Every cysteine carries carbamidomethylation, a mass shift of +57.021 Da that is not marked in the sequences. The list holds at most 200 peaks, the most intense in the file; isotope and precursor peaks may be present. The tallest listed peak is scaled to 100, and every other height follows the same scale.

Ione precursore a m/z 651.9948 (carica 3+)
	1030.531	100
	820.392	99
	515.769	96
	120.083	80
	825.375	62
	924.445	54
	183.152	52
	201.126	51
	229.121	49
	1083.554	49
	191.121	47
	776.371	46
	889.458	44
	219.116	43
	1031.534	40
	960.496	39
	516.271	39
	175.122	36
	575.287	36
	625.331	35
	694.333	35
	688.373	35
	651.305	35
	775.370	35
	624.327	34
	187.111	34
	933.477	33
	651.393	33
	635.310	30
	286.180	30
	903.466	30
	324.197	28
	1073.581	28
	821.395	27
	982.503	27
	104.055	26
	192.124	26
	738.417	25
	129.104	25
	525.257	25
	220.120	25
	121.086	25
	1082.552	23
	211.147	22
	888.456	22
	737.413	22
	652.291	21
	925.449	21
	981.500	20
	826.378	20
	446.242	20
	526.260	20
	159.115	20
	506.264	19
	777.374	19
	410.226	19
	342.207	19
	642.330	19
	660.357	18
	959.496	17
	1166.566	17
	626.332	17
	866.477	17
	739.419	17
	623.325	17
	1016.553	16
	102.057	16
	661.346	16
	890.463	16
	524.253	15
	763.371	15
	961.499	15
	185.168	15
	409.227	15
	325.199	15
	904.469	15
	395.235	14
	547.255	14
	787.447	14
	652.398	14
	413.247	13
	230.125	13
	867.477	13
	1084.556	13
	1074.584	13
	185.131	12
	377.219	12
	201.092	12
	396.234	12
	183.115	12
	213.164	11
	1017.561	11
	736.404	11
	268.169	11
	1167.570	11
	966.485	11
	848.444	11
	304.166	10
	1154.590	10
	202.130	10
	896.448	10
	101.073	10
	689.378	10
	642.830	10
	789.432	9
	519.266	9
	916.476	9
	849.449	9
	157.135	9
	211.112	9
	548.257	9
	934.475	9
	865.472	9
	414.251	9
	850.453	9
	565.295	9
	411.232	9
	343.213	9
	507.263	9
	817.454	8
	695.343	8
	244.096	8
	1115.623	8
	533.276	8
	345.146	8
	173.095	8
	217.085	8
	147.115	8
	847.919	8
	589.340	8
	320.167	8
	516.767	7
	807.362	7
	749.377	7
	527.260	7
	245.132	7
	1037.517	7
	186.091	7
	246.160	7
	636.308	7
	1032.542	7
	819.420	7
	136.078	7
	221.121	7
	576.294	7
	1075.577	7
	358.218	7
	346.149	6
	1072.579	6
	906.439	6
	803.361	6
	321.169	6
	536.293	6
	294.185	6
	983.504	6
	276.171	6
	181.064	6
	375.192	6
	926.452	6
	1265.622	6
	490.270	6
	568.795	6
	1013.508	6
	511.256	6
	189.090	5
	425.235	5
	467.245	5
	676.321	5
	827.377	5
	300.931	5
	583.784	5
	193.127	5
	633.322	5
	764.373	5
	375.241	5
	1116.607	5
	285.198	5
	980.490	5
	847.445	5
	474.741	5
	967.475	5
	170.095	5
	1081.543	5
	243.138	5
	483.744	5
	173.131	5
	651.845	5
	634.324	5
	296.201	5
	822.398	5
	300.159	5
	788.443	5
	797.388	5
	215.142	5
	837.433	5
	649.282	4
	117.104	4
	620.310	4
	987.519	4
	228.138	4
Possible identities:
* KFGTMEMVPLGQEETTR [99%]
Mods: none | Chemical formula: C83H136N22O28S2 | Calculated monoisotopic mass: 1952.9336 Da | Mass error: +14.8 ppm | Bonds covered: 11 of 16 | Protein: Formamidopyrimidine-DNA glycosylase (mutM, A0A1D2JZZ8) | Position in protein: 112-128 | Neutral mass: 1952.963 Da
Assignments:
mz,ion
101.073,imm. Q
102.057,imm. E
104.055,imm. M
120.083,imm. F
175.122,y1
268.169,int PLG
276.171,b2
377.219,y3
467.245,y8++
506.264,y4
511.256,b9++
515.769,y9++
516.271,y9++ isotope
635.310,y5
636.308,y5 isotope
676.321,b6-H2O
694.333,b6
763.371,y6
764.373,y6 isotope
803.361,y7-NH3
807.362,b7-H2O
820.392,y7
821.395,y7 isotope
822.398,y7 2nd isotope
825.375,b7
826.378,b7 isotope
827.377,b7 2nd isotope
896.448,a8
906.439,b8-H2O
924.445,b8
925.449,b8 isotope
926.452,b8 2nd isotope
933.477,y8
934.475,y8 isotope
1013.508,y9-NH3
1030.531,y9
1031.534,y9 isotope
1032.542,y9 2nd isotope
Likely also present: EVLAIDINEER, charge 2, m/z 650.85; its peaks: b2 229.121, y2 304.166, b3 342.207, b4 413.247, y4 547.255, y6 775.370, y7 888.456, y8 959.496, y9 1072.579

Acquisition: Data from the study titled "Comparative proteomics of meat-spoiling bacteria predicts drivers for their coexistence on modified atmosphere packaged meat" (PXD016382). Experimental condition: material: bacterial cells; medium: meat simulation medium; time: exponential growth phase. Protease for the digest: trypsin. Data were collected with HCD fragmentation on Q Exactive HF-X.